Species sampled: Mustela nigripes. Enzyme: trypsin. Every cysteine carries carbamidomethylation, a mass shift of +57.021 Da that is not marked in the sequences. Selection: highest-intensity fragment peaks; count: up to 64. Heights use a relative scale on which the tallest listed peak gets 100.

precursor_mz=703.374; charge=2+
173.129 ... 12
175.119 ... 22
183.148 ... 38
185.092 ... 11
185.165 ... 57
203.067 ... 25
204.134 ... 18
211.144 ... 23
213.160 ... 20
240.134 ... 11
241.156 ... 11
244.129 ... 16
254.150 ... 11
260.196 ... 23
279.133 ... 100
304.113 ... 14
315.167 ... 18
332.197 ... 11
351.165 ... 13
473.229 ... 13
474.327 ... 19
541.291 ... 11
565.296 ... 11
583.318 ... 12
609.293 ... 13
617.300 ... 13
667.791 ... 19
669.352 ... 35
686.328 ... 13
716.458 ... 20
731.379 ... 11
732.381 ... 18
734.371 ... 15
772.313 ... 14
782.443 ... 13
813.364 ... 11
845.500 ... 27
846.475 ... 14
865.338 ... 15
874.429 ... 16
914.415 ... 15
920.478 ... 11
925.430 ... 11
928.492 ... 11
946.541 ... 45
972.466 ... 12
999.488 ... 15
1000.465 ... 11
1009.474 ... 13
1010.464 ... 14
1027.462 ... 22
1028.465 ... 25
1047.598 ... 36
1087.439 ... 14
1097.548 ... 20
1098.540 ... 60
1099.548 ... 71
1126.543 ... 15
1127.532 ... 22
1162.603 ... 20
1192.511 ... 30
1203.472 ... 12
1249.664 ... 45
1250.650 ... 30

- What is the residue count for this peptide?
  13 residues.

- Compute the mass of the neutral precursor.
  In daltons, 1404.733, from (m/z − 1.00728) × 2.

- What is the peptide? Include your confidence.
  GVSDTTEELTIIK (secure)

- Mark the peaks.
  244.129 (b3+), 260.196 (y2+), 474.327 (y4+), 716.458 (y6+), 845.500 (y7+), 914.415 (b9-H2O+), 946.541 (y8+), 1047.598 (y9+), 1162.603 (y10+), 1249.664 (y11+)

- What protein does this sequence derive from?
  Solute carrier family 2, facilitated glucose transporter member 12 (SLC2A12, M3YTN4, Mustela putorius), residues 246 to 258 (shared; other genes: 1).

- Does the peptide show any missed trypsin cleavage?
  None were missed.

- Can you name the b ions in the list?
  b3.

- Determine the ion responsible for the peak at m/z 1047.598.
  The ion observed at m/z 1047.598 is y9+. It represents the last 9 residues (TTEELTIIK), charge 1+.